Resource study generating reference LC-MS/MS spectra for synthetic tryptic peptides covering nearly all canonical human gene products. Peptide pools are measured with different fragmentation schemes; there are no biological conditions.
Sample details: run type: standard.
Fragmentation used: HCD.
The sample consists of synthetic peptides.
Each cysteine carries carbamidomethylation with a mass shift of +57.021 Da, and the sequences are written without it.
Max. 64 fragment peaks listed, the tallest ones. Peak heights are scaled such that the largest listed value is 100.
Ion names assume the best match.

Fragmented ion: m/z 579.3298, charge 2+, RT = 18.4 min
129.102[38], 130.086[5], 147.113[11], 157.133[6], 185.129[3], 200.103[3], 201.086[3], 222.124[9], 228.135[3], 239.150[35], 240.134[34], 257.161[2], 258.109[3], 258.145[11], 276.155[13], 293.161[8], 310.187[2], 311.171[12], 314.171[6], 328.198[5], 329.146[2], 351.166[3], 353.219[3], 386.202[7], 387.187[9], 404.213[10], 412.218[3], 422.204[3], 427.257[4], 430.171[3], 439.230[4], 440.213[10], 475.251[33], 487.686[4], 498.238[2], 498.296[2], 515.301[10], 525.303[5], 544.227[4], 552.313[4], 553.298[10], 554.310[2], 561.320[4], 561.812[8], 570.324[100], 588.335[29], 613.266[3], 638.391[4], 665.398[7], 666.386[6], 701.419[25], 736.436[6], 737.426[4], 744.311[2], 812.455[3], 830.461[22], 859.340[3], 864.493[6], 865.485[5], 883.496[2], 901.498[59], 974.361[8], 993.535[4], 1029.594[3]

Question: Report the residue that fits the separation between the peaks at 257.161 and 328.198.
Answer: The gap amounts to 71.037; the matching residue is alanine (A) at residue mass 71.037.

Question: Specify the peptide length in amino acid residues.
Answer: 10 amino acid residues.

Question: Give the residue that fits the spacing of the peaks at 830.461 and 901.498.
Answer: Gap: 71.037 | Match: alanine (A) | Residue mass: 71.037

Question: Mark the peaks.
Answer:
mz,ion
147.113,y(1)
276.155,y(2)
404.213,y(3)
475.251,y(4)
588.335,y(5)
701.419,y(6)
830.461,y(7)
901.498,y(8)
1029.594,y(9)
515.301,y(9)^2
257.161,b(2)
328.198,b(3)
570.324,b(5)
129.102,y(1)-H2O
130.086,y(1)-NH3
258.145,y(2)-H2O
386.202,y(3)-H2O
387.187,y(3)-NH3
812.455,y(7)-H2O
883.496,y(8)-H2O
239.150,b(2)-H2O
240.134,b(2)-NH3
310.187,b(3)-H2O
311.171,b(3)-NH3
439.230,b(4)-H2O
440.213,b(4)-NH3
552.313,b(5)-H2O
553.298,b(5)-NH3
665.398,b(6)-H2O
666.386,b(6)-NH3
736.436,b(7)-H2O
737.426,b(7)-NH3
864.493,b(8)-H2O
865.485,b(8)-NH3
993.535,b(9)-H2O
157.133,internal-LA-CO
185.129,internal-LA
200.103,internal-AQ
201.086,internal-AE
258.109,internal-QE
314.171,internal-AEL
329.146,internal-AQE
427.257,internal-AELL

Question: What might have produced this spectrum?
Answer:
1. QKAELLAQEK [confident, 99%]

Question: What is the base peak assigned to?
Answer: For m/z 570.324, the assignment is b(5): the first 5 residues (QKAEL), charge 1+.

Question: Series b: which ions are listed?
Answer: b2, b3 and b5.